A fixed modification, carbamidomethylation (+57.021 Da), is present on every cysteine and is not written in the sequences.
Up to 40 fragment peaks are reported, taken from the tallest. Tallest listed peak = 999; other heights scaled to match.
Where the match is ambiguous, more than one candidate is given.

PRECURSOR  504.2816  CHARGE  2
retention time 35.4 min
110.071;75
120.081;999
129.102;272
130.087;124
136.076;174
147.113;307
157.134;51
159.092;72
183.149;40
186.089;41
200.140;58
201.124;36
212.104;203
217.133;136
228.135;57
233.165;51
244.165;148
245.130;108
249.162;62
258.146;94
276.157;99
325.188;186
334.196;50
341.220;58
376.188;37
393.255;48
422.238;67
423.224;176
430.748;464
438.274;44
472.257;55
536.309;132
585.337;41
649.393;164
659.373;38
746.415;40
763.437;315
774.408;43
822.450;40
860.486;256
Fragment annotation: imm(F) = 120.081, y7 2+ = 430.748, y6 = 763.437, y1 = 147.113, y1-H2O = 129.102, y7 = 860.486, int. PN = 212.104, int. PNL = 325.188, y3 = 423.224, y5 = 649.393, a2 = 217.133, y4 = 536.309, y1-NH3 = 130.087, b2 = 245.130, y2 = 276.157, y2-H2O = 258.146, y7-NH3 2+ = 422.238, int. NLL = 341.220, int. NL-CO = 200.140, int. NL = 228.135, b4 = 472.257, int. PNLL = 438.274, b5 = 585.337, y6-NH3 = 746.415
Putative peptide: FPNLLFEK
Probability: 99%
Next best: n/a
Modifications: none
Mass error: -0.1 ppm
Explained intensity: 82%
Bond coverage: 7 of 7
Measured neutral mass: 1006.549 Da

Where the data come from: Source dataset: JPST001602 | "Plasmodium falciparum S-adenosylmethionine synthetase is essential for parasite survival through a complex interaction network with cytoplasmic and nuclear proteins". Sample conditions: organism: Plasmodium falciparum; strain: NF54; extract: streptavidin pull-down of biotinylated proteins; method: nanoLC-MS/MS Orbitrap Exploris 480 DDA positive mode. Enzyme: trypsin. Fragmentation = HCD.